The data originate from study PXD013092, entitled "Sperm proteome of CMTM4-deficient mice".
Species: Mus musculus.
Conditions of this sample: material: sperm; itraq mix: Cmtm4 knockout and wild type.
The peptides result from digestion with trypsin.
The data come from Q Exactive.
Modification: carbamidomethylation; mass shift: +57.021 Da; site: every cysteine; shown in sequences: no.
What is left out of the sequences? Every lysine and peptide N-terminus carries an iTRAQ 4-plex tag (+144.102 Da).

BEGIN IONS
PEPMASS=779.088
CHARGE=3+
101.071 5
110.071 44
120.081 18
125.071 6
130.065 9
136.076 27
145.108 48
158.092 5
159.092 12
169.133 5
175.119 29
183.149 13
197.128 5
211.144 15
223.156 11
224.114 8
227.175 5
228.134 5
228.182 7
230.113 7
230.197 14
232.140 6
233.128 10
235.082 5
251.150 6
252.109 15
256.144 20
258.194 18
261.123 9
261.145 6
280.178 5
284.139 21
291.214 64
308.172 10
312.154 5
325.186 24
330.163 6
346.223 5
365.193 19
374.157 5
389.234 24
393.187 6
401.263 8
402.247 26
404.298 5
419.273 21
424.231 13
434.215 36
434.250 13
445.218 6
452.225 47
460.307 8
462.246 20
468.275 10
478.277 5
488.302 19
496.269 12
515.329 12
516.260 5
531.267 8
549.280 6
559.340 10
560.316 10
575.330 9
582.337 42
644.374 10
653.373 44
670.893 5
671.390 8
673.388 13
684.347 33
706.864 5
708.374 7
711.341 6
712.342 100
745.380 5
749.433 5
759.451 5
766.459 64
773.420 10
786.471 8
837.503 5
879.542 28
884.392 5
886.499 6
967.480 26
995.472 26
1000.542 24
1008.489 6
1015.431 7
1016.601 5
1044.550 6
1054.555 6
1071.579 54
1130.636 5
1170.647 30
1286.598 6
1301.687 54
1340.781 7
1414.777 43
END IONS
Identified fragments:
| m/z | ion |
|---|---|
| 291.21 | y1 |
| 419.27 | y2 |
| 582.34 | y3 |
| 653.37 | y4 |
| 766.46 | y5 |
| 879.54 | y6 |
| 1016.60 | y7 |
| 1130.64 | y8 |
| 1340.78 | y10 |
| 670.89 | y10++ |
| 308.17 | b1 |
| 365.19 | b2 |
| 452.23 | b3 |
| 549.28 | b4 |
| 712.34 | b5 |
| 995.47 | b7 |
| 401.26 | y2-H2O |
| 402.25 | y2-NH3 |
| 749.43 | y5-NH3 |
| 434.22 | b3-H2O |
| 531.27 | b4-H2O |
| 280.18 | a1 |
| 424.23 | a3 |
| 684.35 | a5 |
| 967.48 | a7 |
| 183.15 | PL-CO internal |
| 211.14 | PL internal |
| 223.16 | HI-CO internal |
| 224.11 | NH-CO internal |
| 227.18 | IL internal |
| 228.13 | LN internal |
| 233.13 | PY-CO internal |
| 251.15 | HI internal |
| 252.11 | NH internal |
| 256.14 | PW-CO internal |
| 261.12 | PY internal |
| 284.14 | PW internal |
| 325.19 | PLN internal |
| 462.25 | PLNH internal |
| 478.28 | LNHI internal |
| 575.33 | PLNHI internal |
| 745.38 | PWPLNH internal |
| 101.07 | Q immonium |
| 110.07 | H immonium |
| 136.08 | Y immonium |
| 159.09 | W immonium |
| 145.11 | cleaved tag |
| 671.39 | y10++ iso1 |
Assignment: YGSPYPWPLNHILAYQK (99%)
Calculated monoisotopic mass: 2334.2405 Da
Intensity explained: 62%
Precursor neutral mass: 2334.242 Da
Order not fixed by the main ion series: P6-W7, P8-L9